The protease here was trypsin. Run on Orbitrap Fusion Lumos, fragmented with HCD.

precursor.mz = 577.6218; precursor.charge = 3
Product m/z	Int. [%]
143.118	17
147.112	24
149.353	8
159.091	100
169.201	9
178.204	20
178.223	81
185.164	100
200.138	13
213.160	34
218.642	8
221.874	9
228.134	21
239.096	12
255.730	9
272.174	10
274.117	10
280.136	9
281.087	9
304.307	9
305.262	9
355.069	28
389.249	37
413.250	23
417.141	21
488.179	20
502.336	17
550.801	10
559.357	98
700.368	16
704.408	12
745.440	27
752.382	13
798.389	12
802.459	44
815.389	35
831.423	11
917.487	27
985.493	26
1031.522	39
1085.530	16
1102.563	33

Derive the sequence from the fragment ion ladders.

The precursor appears at m/z 577.6218 with charge 3+; its neutral mass is 1729.844 Da.

y series, reading in from the C-terminus, initial value water plus a proton (19.018):
y1 147.112: +128.094 = K
y 389.249: +242.137 = a gap that may be E + L/I, or K + N (this step gives no order)
y 502.336: +113.087 = L/I
y 559.357: +57.021 = G
y 745.440: +186.083 = W
y 802.459: +57.019 = G
y 917.487: +115.028 = D
y 1031.522: +114.035 = N
y 1102.563: +71.041 = A
MH+ exceeds the last y ion by 628.29, corresponding to a gap, not read here

Combined: <gap 628.29>ANDGWGL<gap 242.137>K. These steps give only the mass of each gap. Mass does not tell L from I, so L stands for either.

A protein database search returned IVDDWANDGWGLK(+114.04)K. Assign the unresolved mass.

The gap of 628.29 is IVDDW, calculated 628.286.
The gap of 242.137 is K(+114.04), calculated 242.138.
The peptide's calculated mass is 1729.842 Da.

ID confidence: 0.98
Assigned peaks:
ion	m/z
y1	147.112
W immonium	159.091
a2	185.164
b2	213.160
y2	389.249
int. GLK(+114.04)	413.250
int. DDW	417.141
int. DDWA	488.179
y3	502.336
y4	559.357
y5	745.440
y6	802.459
y7	917.487
y8	1031.522
y9-NH3	1085.530
y9	1102.563